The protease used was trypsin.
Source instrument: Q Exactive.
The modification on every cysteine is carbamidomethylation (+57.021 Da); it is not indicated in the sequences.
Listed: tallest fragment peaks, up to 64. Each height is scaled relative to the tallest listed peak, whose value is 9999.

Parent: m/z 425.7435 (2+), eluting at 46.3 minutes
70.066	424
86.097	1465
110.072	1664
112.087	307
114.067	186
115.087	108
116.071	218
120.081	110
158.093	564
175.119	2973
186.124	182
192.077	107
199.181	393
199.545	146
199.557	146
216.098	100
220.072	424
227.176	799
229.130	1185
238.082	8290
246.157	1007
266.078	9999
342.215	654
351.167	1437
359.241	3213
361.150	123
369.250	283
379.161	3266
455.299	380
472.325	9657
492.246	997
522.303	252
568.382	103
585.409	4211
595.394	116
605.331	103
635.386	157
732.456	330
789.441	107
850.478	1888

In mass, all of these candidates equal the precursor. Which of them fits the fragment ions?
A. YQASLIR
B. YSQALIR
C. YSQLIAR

YSQLIAR, option C.

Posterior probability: 95%
Fragment annotation: 175.119 (y1), 246.157 (y2), 359.241 (y3), 472.325 (y4), 379.161 (b3), 492.246 (b4), 605.331 (b5), 158.093 (y1-NH3), 229.130 (y2-NH3), 342.215 (y3-NH3), 455.299 (y4-NH3), 361.150 (b3-H2O), 351.167 (a3), 850.478 (precursor), 199.181 (internal LI-CO), 216.098 (internal SQ), 227.176 (internal LI), 86.097 (imm(L/I)), 112.087 (imm(R-NH3))